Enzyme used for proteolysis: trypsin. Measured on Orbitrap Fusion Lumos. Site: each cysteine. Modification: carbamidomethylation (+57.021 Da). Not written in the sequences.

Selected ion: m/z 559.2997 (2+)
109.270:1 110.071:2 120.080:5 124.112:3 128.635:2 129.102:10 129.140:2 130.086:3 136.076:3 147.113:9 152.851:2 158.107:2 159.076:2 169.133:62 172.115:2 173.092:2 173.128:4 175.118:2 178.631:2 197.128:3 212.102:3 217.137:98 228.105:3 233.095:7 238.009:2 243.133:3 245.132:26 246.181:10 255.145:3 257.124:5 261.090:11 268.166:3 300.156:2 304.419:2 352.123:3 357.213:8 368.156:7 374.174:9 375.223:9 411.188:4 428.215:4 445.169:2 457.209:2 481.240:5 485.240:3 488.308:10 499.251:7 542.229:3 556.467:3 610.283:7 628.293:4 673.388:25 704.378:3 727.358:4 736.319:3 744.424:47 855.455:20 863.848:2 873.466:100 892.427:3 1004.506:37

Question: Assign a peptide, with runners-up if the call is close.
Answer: IMEAGQLEVK (almost certain, 99%)

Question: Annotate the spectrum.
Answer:
  873.466 y8
  217.137 a2
  744.424 y7
  1004.506 y9
  245.132 b2
  673.388 y6
  855.455 y8-H2O
  261.090 int(ME)
  129.102 y1-H2O
  488.308 y4
  246.181 y2
  374.174 b3
  147.113 y1
  375.223 y3
  357.213 y3-H2O
  233.095 int(ME-CO)
  257.124 int(AGQ)
  428.215 int(GQLE)
  130.086 y1-NH3
  243.133 int(LE)

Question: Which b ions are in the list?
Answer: b2 and b3.

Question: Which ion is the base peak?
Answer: mz=873.466; ion=y8; description=the last 8 residues (EAGQLEVK), charge 1+

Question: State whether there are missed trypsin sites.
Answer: No missed sites.